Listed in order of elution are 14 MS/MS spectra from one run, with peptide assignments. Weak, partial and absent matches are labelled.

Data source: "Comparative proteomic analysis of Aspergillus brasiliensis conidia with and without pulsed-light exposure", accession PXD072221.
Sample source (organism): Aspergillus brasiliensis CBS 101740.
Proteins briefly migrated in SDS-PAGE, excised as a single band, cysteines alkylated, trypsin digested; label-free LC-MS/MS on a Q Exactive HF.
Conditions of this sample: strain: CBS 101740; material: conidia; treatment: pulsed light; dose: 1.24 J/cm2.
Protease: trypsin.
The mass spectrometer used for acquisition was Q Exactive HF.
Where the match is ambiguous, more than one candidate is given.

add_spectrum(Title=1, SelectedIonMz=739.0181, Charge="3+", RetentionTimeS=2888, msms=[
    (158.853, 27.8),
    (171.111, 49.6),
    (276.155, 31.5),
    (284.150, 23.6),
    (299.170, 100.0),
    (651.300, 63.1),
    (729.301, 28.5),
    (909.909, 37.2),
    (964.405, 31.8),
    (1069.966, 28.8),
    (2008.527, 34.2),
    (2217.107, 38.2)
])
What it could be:
- AVQVPTAIDDYM[Oxidation]KDPYDEK isolated at M+1 (confidence 0.60)
Explained peaks:
171.111 b2
276.155 y2
299.170 b3
651.300 y5

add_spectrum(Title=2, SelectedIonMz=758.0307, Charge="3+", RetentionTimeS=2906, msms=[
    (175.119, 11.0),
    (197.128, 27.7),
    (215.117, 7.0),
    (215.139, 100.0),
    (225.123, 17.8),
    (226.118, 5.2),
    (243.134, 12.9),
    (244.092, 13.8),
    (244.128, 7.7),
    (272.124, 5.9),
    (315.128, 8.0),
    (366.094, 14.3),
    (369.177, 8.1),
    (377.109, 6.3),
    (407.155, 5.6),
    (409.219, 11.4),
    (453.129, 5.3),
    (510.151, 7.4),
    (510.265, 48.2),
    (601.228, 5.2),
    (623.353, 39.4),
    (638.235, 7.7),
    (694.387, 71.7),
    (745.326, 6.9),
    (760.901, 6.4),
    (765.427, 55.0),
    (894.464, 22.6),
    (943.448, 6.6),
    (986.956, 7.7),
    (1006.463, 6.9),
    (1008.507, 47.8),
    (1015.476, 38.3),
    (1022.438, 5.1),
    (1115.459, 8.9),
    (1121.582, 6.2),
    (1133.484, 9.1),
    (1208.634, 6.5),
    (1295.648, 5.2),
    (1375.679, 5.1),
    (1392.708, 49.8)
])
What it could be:
- EIGSSM[Dioxidation]DKPSSINEAAITSFR (confidence 0.85)
Formula: C94H154N26O37S
Calculated monoisotopic mass: 2271.0689 Da
Explained peaks:
175.119 y1
215.139 a2
225.123 b2-H2O
243.134 b2
244.092 internal-NE
244.128 internal-DK
272.124 internal-PSS
315.128 internal-NEA
366.094 internal-SM[Dioxidation]D
369.177 b4-H2O
407.155 internal-M[Dioxidation]DK
409.219 y3
453.129 internal-SSM[Dioxidation]D
510.265 y4
623.353 y5
694.387 y6
745.326 b14-H2O^2
760.901 y14^2
765.427 y7
894.464 y8
943.448 y17^2
986.956 y18^2
1006.463 y19-H2O^2
1008.507 y9
1015.476 y19^2
1121.582 y10
1133.484 b11-H2O
1208.634 y11
1295.648 y12
1375.679 y13-NH3
1392.708 y13

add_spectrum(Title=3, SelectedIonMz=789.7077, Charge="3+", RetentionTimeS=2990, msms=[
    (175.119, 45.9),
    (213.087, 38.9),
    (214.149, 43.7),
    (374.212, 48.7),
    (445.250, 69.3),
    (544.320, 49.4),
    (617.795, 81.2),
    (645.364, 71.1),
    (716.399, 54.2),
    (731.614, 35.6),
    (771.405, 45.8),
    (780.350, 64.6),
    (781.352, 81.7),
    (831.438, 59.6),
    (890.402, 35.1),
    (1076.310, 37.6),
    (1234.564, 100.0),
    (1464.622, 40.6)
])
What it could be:
- LPYNYYGTYGQSQDATVAAQR isolated at M+1 (confidence 0.90)
Formula: C105H152N28O35
Calculated monoisotopic mass: 2365.0975 Da
Explained peaks:
175.119 y1
374.212 b3
445.250 y4
544.320 y5
645.364 y6
716.399 y7
831.438 y8

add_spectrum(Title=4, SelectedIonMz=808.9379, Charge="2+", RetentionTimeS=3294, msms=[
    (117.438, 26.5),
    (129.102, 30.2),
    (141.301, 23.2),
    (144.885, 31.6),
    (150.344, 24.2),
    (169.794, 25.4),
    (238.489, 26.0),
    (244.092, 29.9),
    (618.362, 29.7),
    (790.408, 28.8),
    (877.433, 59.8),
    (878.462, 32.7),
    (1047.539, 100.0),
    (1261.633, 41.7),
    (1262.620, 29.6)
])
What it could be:
- LLQDVGISGDTSVVGR isolated at M+1 (confidence 0.90)
Formula: C68H118N20O25
Calculated monoisotopic mass: 1614.8577 Da
Explained peaks:
244.092 internal-QD
618.362 y6
790.408 y8
877.433 y9
1047.539 y11
1261.633 y13

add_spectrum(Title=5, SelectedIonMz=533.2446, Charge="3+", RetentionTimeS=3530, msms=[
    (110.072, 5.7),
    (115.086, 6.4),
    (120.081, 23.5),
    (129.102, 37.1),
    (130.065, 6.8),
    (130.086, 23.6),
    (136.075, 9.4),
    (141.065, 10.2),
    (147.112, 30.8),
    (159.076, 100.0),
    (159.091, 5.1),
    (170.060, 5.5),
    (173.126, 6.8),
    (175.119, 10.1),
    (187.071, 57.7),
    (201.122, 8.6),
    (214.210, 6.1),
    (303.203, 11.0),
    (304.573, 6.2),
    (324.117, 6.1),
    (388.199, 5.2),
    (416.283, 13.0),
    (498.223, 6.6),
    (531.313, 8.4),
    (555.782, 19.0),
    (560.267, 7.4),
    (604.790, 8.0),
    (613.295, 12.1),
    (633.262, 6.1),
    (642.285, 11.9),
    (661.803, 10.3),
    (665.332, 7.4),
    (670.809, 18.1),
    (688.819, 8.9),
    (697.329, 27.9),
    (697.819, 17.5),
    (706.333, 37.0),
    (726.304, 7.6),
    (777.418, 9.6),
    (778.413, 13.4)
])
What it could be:
- DAADDWNKLDLGVK and a calcium ion in place of two protons (+37.947 Da), position not fixed by the fragments (confidence 0.90)
Explained peaks:
129.102 y1-H2O
130.086 y1-NH3
147.112 y1
159.076 a2
159.091 immonium W
187.071 b2
303.203 y3
416.283 y4
555.782 y9^2
604.790 y10-NH3^2
613.295 y10^2
661.803 y11-H2O^2
670.809 y11^2
697.329 y12-H2O^2
697.819 y12-NH3^2
706.333 y12^2
726.304 b13^2

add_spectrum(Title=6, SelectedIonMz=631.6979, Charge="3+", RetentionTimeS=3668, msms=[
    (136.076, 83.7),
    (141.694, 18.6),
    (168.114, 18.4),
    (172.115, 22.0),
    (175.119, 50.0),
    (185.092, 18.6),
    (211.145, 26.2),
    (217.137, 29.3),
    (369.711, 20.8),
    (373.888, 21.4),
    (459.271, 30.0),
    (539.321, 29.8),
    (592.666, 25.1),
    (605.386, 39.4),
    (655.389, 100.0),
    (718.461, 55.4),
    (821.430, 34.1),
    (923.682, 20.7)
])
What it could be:
- GAHLLLIPSYATPVAAAAR isolated at M+1 (confidence 0.90)
Formula: C87H142N24O23
Calculated monoisotopic mass: 1891.0680 Da
Explained peaks:
136.076 immonium Y
175.119 y1
185.092 internal-PS
211.145 internal-IP
369.711 y8-H2O^2
459.271 y5
605.386 b6
655.389 y7
718.461 b7

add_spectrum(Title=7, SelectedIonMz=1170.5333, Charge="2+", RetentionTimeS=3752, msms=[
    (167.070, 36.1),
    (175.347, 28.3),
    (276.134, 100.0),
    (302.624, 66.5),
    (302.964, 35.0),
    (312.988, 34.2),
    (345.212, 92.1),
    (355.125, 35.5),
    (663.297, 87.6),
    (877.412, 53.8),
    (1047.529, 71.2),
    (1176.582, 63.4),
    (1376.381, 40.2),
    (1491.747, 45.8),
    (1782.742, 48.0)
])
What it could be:
- FQQDVDDSDIEGLTISEDANK isolated at M+1 (confidence 0.90)
Formula: C97H151N25O42
Calculated monoisotopic mass: 2338.0448 Da
Explained peaks:
276.134 b2
663.297 y6
877.412 y8
1047.529 y10
1176.582 y11
1491.747 y14

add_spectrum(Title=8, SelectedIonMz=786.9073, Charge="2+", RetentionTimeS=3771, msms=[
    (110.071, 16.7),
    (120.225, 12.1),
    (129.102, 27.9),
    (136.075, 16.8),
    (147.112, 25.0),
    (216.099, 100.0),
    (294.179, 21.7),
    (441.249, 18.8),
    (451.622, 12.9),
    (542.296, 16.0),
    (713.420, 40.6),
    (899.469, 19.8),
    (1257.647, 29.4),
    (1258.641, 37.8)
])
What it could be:
- TNVPNFDAPLLENK isolated at M+1 (confidence 0.90)
Formula: C70H110N18O23
Calculated monoisotopic mass: 1570.7991 Da
Explained peaks:
129.102 y1-H2O
147.112 y1
216.099 b2
441.249 y8-H2O^2
713.420 y6
899.469 y8
1257.647 y11
1258.641 y11+i

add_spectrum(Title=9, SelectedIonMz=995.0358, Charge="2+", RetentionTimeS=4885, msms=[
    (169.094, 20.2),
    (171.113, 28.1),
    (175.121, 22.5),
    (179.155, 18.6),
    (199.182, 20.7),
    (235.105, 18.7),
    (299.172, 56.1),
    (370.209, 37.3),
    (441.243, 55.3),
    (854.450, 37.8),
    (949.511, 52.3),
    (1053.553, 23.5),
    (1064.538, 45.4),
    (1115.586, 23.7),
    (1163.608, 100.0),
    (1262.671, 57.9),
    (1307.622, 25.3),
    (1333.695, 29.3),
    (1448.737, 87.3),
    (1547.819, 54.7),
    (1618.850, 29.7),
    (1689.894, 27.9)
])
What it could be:
- GIQAAVDAVVDYLQQNKR isolated at M+1 (confidence 0.99)
Formula: C86H142N26O28
Calculated monoisotopic mass: 1987.0487 Da
Explained peaks:
171.113 b2
175.121 y1
299.172 b3
370.209 b4
441.243 b5
949.511 y7
1064.538 y8
1163.608 y9
1262.671 y10
1448.737 y12
1547.819 y13
1618.850 y14
1689.894 y15

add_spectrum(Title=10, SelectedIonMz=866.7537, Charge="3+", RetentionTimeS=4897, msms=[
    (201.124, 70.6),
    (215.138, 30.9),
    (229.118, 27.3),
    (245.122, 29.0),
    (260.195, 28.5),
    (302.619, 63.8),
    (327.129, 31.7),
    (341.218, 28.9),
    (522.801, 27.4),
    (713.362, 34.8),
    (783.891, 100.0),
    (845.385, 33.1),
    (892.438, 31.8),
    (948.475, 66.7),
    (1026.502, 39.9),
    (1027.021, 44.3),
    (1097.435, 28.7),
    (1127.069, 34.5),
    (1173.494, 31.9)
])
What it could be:
- DTQNSGVITDPEDSRFDLEAFLK isolated at M+1 (confidence 0.60)
Explained peaks:
260.195 y2
327.129 b3-H2O
783.891 y13^2
948.475 y16^2
1026.502 y18^2
1127.069 y20^2

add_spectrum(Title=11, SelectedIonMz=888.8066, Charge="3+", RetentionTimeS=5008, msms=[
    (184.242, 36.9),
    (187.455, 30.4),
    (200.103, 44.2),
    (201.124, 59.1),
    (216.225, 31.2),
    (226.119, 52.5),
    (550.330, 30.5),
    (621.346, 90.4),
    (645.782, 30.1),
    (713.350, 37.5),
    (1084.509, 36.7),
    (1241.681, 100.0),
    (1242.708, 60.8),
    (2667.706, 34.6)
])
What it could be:
- AQM[Oxidation]PPLPEGFPQLPPEILQAQFAK isolated at M+1 (confidence 0.55)
Explained peaks:
200.103 b2
201.124 y2-NH3
226.119 internal-PQ
621.346 y11^2
1084.509 b10
1241.681 y11

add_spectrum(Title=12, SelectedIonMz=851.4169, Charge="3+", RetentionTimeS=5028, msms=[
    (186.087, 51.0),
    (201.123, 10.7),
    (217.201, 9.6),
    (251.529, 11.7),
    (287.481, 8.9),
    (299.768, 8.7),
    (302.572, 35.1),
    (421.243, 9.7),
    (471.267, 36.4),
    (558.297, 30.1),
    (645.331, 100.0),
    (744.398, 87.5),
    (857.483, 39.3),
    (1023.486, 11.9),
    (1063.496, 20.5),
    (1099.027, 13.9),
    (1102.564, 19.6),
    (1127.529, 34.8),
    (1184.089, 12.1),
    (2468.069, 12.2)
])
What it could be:
- GQLGASNTITQDLENMLVSSPAAGR and a sodium ion in place of a proton (+21.982 Da), position not fixed by the fragments (confidence 0.40)
Explained peaks:
186.087 b2
471.267 y5
558.297 y6
645.331 y7
744.398 y8
857.483 y9
1099.027 y21^2
1102.564 y11
1127.529 y22^2
1184.089 y23^2

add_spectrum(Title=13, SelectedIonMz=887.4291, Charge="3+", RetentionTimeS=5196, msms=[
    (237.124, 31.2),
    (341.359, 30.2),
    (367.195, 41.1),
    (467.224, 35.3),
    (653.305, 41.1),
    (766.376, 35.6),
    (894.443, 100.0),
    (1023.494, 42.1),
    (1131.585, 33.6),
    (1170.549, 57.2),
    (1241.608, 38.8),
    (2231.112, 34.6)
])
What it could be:
- TYADEASPVPSVTGLFEGALWYER isolated at M+2 (confidence 0.90)
Formula: C122H176N28O39
Calculated monoisotopic mass: 2657.2649 Da
Explained peaks:
237.124 a2
467.224 y3
653.305 y4
766.376 y5
894.443 y7
1023.494 y8
1170.549 y9

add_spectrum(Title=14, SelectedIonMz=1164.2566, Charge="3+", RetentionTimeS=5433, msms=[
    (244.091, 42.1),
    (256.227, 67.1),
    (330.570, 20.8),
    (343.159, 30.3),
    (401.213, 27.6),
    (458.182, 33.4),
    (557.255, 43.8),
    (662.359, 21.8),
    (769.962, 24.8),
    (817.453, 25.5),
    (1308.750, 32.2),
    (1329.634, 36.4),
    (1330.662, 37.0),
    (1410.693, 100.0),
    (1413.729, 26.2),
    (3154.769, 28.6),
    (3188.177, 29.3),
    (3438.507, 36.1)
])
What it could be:
- DAGVDVIPSNDFAFYDQVLDHIQLFGVIPER isolated at M+1 (confidence 0.90)
Formula: C160H237N39O49
Calculated monoisotopic mass: 3488.7252 Da
Explained peaks:
244.091 b3
343.159 b4
401.213 y3
458.182 b5
557.255 b6
817.453 y7
1308.750 y11
1410.693 b25^2